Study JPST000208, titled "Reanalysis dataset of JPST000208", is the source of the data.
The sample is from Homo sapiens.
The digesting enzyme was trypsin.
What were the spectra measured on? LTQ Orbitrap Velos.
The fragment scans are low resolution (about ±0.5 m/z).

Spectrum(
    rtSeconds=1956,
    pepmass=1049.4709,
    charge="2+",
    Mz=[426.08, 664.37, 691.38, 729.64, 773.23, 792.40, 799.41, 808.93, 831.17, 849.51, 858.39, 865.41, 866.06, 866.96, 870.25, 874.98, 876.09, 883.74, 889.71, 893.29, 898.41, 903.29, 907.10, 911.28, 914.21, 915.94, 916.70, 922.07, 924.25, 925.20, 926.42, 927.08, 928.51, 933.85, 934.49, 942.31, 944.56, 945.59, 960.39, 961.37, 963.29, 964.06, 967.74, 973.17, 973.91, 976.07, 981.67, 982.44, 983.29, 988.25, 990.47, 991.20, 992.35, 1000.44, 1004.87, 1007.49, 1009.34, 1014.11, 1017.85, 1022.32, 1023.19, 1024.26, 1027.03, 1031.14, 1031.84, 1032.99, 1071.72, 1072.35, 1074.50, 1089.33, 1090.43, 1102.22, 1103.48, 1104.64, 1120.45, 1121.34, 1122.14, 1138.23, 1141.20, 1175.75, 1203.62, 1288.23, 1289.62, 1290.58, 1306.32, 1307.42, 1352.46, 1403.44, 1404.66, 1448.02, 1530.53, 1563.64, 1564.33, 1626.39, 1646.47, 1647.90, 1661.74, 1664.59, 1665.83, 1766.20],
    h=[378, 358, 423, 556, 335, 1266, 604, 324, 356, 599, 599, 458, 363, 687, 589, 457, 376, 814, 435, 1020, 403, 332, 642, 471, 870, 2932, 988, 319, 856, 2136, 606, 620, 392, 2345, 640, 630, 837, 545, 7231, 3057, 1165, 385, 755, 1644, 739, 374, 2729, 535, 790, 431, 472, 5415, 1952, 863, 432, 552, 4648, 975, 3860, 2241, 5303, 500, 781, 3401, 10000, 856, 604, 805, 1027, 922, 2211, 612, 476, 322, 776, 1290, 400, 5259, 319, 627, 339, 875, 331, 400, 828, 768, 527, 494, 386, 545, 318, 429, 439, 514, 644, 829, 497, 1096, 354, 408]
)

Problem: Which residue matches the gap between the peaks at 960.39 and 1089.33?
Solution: The match is glutamate (E): gap 128.94, residue mass 129.04.

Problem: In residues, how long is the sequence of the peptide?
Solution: Number of residues: 19.

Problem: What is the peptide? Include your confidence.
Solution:
#1 DGVM(ox)EM(ox)NSIEPAKETTTNV | very high

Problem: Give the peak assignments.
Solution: y9 (960.39), b10 (1138.23), b9 (1009.34), y9 M+1 (961.37), b17++ (933.85), b10-NH3 (1121.34), y7 (792.40), y17++ (963.29), b15 (1664.59), y10 (1089.33), y16++ (914.21), b12 (1306.32), y10-NH3 (1072.35), b12 M+1 (1307.42), y9-H2O (942.31), y15-H2O (1661.74), b14 (1563.64), y6 (664.37), y12 (1289.62)

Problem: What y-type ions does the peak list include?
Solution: y6, y7, y9, y10, y12, y16 and y17.